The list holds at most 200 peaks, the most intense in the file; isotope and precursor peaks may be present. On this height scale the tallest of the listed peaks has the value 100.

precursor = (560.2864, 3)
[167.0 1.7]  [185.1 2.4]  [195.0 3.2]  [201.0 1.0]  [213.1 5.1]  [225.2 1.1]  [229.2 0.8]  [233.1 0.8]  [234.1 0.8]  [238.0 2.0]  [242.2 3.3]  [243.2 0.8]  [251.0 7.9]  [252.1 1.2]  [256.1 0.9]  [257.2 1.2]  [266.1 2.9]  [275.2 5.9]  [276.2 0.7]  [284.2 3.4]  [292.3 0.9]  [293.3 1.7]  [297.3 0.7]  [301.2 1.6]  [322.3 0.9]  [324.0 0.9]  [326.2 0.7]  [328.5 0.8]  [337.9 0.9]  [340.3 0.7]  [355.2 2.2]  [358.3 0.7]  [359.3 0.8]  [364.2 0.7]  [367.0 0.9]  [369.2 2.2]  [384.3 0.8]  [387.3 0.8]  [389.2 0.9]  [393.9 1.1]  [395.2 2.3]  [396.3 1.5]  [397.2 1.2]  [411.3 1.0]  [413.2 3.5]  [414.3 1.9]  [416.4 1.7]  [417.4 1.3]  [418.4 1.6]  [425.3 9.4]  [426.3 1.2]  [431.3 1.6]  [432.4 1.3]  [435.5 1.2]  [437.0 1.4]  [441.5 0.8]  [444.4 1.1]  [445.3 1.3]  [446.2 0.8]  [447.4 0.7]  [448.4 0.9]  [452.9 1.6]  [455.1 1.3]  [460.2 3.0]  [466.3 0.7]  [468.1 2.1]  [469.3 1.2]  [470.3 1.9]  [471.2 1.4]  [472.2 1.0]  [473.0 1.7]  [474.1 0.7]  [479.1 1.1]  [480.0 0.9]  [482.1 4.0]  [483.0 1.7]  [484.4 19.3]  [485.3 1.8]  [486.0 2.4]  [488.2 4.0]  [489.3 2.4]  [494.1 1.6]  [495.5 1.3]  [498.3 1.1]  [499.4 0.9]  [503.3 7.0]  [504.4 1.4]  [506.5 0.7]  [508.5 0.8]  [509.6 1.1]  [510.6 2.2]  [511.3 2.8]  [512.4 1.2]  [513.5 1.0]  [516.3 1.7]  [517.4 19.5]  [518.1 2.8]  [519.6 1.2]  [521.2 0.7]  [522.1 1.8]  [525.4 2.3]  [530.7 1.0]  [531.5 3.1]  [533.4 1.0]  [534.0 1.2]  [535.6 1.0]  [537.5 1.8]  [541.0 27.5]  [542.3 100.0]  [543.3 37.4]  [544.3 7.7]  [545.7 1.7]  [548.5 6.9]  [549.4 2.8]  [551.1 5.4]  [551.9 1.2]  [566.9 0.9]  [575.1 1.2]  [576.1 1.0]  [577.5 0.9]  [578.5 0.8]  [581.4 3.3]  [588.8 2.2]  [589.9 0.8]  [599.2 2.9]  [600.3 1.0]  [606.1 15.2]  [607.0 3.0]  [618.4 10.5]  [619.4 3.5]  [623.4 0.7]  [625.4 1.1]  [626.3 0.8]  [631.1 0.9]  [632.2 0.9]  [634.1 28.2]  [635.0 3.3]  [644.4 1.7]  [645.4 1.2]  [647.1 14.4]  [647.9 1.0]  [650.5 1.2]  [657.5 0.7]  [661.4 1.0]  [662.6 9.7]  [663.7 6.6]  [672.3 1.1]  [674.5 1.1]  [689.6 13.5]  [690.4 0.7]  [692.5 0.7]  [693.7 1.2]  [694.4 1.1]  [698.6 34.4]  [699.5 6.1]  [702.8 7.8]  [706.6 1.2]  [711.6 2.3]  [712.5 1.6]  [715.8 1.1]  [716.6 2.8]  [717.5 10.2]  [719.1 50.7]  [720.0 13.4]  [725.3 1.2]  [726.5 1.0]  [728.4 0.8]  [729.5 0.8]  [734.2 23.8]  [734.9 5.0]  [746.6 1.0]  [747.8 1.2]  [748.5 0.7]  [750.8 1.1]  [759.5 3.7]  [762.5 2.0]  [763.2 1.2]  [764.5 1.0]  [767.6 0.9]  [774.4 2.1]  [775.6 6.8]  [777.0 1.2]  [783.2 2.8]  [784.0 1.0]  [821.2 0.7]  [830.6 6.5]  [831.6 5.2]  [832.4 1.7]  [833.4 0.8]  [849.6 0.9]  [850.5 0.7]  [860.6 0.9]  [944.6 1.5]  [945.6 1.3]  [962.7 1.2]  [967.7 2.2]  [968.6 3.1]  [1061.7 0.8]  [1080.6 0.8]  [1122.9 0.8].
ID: (+26.02)-EGAEWIHLVDLDGAK
Estimated probability: 75%
Alternatives: something else (confidence 25%)
Ion assignments: [(185.1, "a2"), (213.1, "b2"), (275.2, "y3"), (284.2, "b3"), (395.2, "b4-H2O"), (413.2, "b4"), (425.3, "b7 2+"), (484.4, "y9 2+"), (503.3, "y5"), (504.4, "y5 M+1"), (531.5, "b9 2+"), (541.0, "y10 2+"), (581.4, "b5-H2O"), (599.2, "b5"), (600.3, "b5 M+1"), (618.4, "y6"), (619.4, "y6 M+1"), (634.1, "y11 2+"), (689.6, "y12-H2O 2+"), (698.6, "y12 2+"), (717.5, "y7"), (734.2, "y13 2+"), (762.5, "y14 2+"), (830.6, "y8"), (967.7, "y9")]

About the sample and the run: Origin (species): Bacillus subtilis subsp. subtilis str. 168. Experimental condition: strain: 168 trp+; material: cells (intracellular proteins); extract: Lys-C digest; method: LTQ Orbitrap Elite, CID. Fragmentation technique: CID. Low-resolution MS/MS; allow 0.5 m/z on fragment masses.